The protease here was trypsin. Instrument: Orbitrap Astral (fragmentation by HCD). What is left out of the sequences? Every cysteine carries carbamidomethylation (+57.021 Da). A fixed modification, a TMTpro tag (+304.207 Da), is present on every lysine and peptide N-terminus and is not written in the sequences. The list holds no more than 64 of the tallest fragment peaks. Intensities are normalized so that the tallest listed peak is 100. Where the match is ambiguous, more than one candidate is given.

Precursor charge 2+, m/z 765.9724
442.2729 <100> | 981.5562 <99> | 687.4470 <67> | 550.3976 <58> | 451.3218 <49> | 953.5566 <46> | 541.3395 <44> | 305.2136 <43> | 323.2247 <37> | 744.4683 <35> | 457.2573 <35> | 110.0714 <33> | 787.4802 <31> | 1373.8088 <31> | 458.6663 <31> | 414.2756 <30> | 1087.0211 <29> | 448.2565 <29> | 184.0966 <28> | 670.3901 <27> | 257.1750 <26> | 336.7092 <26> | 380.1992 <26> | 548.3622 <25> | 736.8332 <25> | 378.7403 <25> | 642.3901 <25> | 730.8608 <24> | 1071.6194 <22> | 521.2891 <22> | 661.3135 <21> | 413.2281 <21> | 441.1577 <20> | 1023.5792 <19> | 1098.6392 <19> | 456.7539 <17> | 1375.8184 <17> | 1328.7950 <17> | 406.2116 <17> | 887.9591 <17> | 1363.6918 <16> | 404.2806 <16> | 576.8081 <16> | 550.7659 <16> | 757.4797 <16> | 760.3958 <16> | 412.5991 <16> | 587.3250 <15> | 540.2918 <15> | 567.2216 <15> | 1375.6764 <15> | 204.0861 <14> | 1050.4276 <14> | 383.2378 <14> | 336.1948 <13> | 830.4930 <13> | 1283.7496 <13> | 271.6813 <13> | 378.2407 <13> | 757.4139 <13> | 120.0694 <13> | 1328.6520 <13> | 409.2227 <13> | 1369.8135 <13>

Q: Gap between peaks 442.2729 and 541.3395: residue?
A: Measured gap 99.0666 versus residue mass 99.0684: a match to valine (V).

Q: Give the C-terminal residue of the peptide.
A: K (lysine).

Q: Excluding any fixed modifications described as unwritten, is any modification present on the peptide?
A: The answer is no.

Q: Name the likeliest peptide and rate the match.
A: HVVFGHVK
Confidence in the match: 99%

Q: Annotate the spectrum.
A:
ion	m/z
imm H	110.0714
tag ion	305.2136
a1	414.2756
b1	442.2729
y1	451.3218
b2	541.3395
y3	687.4470
y4	744.4683
b4	787.4802
b6	981.5562

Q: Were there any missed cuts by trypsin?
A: Missed cleavages: none.

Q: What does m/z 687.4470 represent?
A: At m/z 687.4470: y3, corresponding to the last 3 residues (HVK), charge 1+.